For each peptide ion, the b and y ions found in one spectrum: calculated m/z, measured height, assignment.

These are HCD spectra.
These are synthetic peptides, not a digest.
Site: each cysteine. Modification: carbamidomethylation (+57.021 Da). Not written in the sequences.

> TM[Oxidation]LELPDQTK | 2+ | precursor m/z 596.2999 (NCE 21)
147.113 4 y1
248.160 5 y2
249.090 78 b2
362.174 28 b3
376.219 3 y3
472.258 1 y8(2+)
491.217 33 b4
545.776 11 y9(2+)
588.299 83 y5
604.301 32 b5
701.383 40 y6
830.425 42 y7
943.509 100 y8
1045.487 3 b9

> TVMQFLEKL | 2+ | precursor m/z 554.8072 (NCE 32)
132.102 9 y1
201.123 75 b2
260.197 29 y2
332.164 4 b3
389.239 19 y3
454.749 2 y7(2+)
460.222 3 b4
502.324 14 y4
649.392 38 y5
720.375 2 b6
777.451 19 y6
908.491 100 y7
1007.559 5 y8

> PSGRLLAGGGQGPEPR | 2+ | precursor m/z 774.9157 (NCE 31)
175.119 17 y1
185.092 4 b2
272.172 100 y2
398.215 14 b4
399.199 3 y8(2+)
498.267 3 y4
511.299 3 b5
555.289 4 y5
624.383 5 b6
639.333 3 b14(2+)
682.873 5 y14(2+)
726.389 4 y15(2+)
740.369 6 y7
752.441 3 b8
797.390 4 y8
854.411 20 y9
866.484 6 b10
925.449 21 y10
994.543 7 b11
1038.533 14 y11
1051.564 8 b12
1151.617 16 y12
1277.660 72 b14

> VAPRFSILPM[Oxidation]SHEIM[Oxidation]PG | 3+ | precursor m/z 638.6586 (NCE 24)
171.113 2 b2
173.092 57 y2
320.127 2 y3
329.687 1 b6(2+)
386.229 1 b7(2+)
442.771 2 b8(2+)
515.720 4 y9(2+)
572.262 1 y10(2+)
658.367 1 b6
676.861 2 b12(2+)
741.382 10 b13(2+)
771.451 8 b7
797.924 20 b14(2+)
871.442 100 b15(2+)
872.431 2 y15(2+)
884.535 11 b8
1030.433 4 y9
1215.655 1 b11

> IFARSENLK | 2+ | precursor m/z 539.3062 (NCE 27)
147.113 68 y1
260.197 22 y2
261.160 18 b2
374.240 14 y3
409.230 7 y7(2+)
409.711 22 b7(2+)
466.253 5 b8(2+)
482.764 33 y8(2+)
590.314 7 y5
704.373 26 b6
817.453 37 y7
818.416 97 b7
931.500 100 b8
964.521 25 y8

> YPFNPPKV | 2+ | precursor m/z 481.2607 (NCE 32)
118.086 7 y1
246.181 9 y2
261.123 11 b2
343.234 12 y3
399.729 59 y7(2+)
408.192 4 b3
422.721 1 b7(2+)
440.287 100 y4
522.235 17 b4
554.330 25 y5
619.287 6 b5
701.398 28 y6
716.340 3 b6
798.451 32 y7
844.435 2 b7

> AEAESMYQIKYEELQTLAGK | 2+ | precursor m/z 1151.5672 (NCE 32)
147.113 3 y1
201.087 20 b2
204.134 31 y2
272.124 10 b3
275.171 28 y3
388.255 13 y4
401.167 12 b4
488.199 7 b5
489.303 13 y5
730.446 7 y7
782.303 9 b7
842.451 7 y14(2+)
910.361 10 b8
988.531 10 y9
1023.445 10 b9
1151.594 100 y10
1279.689 15 y11
1392.773 15 y12
1683.895 7 y14

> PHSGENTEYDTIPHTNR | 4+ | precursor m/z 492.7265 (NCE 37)
175.119 7 y1
190.090 1 b4(2+)
235.119 42 b2
254.611 2 b5(2+)
264.138 10 y4(2+)
289.162 2 y2
311.633 2 b6(2+)
312.664 37 y5(2+)
322.151 3 b3
369.206 2 y6(2+)
379.172 3 b4
390.210 13 y3
419.730 1 y7(2+)
477.244 4 y8(2+)
508.209 11 b9(2+)
508.215 11 b5
527.268 13 y4
558.775 2 y9(2+)
622.258 10 b6
624.321 100 y5
723.306 3 b7
737.405 3 y6
838.453 5 y7
852.348 2 b8
953.480 4 y8

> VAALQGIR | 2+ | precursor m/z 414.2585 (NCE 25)
171.113 55 b2
175.119 4 y1
237.145 2 y4(2+)
242.150 28 b3
288.203 1 y2
293.687 6 y5(2+)
329.206 5 y6(2+)
345.224 21 y3
355.234 3 b4
364.724 3 y7(2+)
473.283 42 y4
483.293 1 b5
540.314 1 b6
586.367 33 y5
653.398 1 b7
657.404 100 y6
728.441 43 y7